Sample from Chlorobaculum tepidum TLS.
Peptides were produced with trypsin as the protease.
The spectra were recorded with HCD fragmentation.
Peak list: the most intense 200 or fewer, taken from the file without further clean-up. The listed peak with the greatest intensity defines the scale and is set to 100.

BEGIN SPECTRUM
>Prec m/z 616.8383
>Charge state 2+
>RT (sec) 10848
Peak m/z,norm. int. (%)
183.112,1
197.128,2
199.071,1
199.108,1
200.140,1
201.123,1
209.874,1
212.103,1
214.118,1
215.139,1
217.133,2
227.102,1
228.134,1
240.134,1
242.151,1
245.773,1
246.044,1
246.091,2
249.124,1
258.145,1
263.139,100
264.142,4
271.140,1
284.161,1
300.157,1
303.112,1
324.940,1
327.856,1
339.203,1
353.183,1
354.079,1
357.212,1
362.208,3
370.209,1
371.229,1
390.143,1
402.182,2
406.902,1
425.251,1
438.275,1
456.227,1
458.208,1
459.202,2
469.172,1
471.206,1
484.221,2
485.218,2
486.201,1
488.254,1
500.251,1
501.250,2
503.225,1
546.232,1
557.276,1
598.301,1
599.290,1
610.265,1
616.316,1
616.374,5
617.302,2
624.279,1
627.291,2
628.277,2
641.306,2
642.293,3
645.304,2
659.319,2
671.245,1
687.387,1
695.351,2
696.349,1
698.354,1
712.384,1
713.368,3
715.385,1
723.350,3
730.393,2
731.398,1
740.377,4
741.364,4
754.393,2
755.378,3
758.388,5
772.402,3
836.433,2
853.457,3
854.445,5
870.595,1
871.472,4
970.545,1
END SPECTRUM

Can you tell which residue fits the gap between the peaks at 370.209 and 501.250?
The gap amounts to 131.041; the matching residue is methionine (M) at residue mass 131.040.

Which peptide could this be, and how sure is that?
VGVNMGSLIVPF
Confidence in the match: 99%

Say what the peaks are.
y2 (263.14), b8 (758.39), b9-NH3 (854.45), y2 isotope (264.14), b9 (871.47), b8-NH3 (741.36), b8-H2O (740.38), y3 (362.21), b9-H2O (853.46), internal VP (197.13), internal NM (246.09), b5 (501.25), b7-NH3 (628.28), b7-H2O (627.29), b7 (645.30), b5-NH3 (484.22), internal GVNM (402.18), a8 (730.39), b4 (370.21), internal SL (201.12), internal GSL (258.15), internal GVN (271.14), internal GSL-H2O (240.13), b10 (970.55), internal SL-H2O (183.11), internal NMGS (390.14), internal NMG (303.11), internal GSLI (371.23), a8 isotope (731.40), internal VN (214.12), b4-NH3 (353.18)

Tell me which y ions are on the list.
y2 and y3.

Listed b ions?
b4, b5, b7, b8, b9 and b10.